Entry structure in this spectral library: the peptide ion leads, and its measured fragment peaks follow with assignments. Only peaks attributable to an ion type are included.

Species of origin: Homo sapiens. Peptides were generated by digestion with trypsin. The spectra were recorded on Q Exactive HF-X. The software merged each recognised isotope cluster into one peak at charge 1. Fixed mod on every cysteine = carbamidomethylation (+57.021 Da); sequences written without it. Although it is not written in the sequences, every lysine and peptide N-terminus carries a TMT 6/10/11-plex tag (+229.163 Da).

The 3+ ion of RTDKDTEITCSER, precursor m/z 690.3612
2069.075 : 100 parent
1074.634 : 24 b5
175.120 : 21 y1
230.171 : 19 tag ion
995.451 : 11 y8
1467.735 : 8 y10
602.348 : 7 b3
1304.726 : 6 b7
529.307 : 4 b5-NH3++
112.087 : 4 imm R-NH3
1287.700 : 3 b7-NH3
765.357 : 3 y6
652.275 : 3 y5
1683.807 : 2 y12
102.055 : 2 imm E
301.677 : 2 b3++
1894.962 : 2 b12
585.321 : 2 b3-NH3
158.093 : 2 y1-NH3
1400.783 : 2 b8-NH3
386.272 : 1 b1
391.194 : 1 y3
1565.735 : 1 y11-NH3
133.043 : 1 imm C(cam)
751.418 : 1 b9-NH3++
ID confidence: near certain

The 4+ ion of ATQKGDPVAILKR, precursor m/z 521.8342
532.378 : 100 y2
230.171 : 48 tag ion
1059.622 : 38 b6
1025.705 : 38 y7
2084.323 : 38 parent
175.119 : 20 y1
1255.744 : 4 b8
515.352 : 4 y2-NH3
268.166 : 3 internal PVA
158.093 : 3 y1-NH3
112.087 : 3 imm R-NH3
1326.781 : 3 b9
628.438 : 3 y3-NH3
301.208 : 3 b1
1156.674 : 2 b7
258.180 : 2 y2-NH3++
273.213 : 2 a1
402.257 : 1 b2
ID confidence: near certain

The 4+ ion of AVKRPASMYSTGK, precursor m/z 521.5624
2083.233 : 100 parent
230.171 : 62 tag ion
1271.804 : 50 a8
433.298 : 45 y2
1434.868 : 37 a9
1151.733 : 34 b7-NH3
136.076 : 32 imm Y
621.378 : 30 y4
1521.900 : 27 a10
534.346 : 27 y3
1299.800 : 20 b8
1168.760 : 15 b7
1462.863 : 15 b9
376.276 : 14 y1
896.608 : 14 b4-NH3
1549.900 : 14 b10
1064.701 : 11 b6-NH3
784.440 : 10 y5
1140.764 : 9 a7
641.890 : 8 b8-NH3++
104.053 : 6 imm M
1531.884 : 5 b10-H2O
112.087 : 5 imm R-NH3
301.208 : 4 b1
766.448 : 3 b10-H2O++
ID confidence: near certain

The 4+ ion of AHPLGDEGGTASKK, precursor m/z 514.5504
438.267 : 100 b2
1407.787 : 36 y10
301.208 : 32 b1
620.409 : 29 a4
1106.696 : 25 y7
230.171 : 22 tag ion
410.272 : 21 a2
183.150 : 18 internal PL-CO
1235.739 : 16 y8
110.071 : 10 imm H
1520.873 : 10 y11
535.321 : 9 b3
1217.727 : 9 y8-H2O
891.604 : 9 y4
1049.674 : 8 y6
273.213 : 8 a1
376.277 : 7 y1
219.637 : 7 b2++
820.568 : 7 y3
1350.766 : 6 y9
383.193 : 5 internal PLGD
410.730 : 5 b6++
992.652 : 5 y5
1389.775 : 5 y10-H2O
211.145 : 3 internal PL
648.404 : 2 b4
705.426 : 2 b5
733.535 : 2 y2
102.055 : 2 imm E
820.454 : 2 b6
173.056 : 1 internal GD
1088.684 : 1 y7-H2O
ID confidence: near certain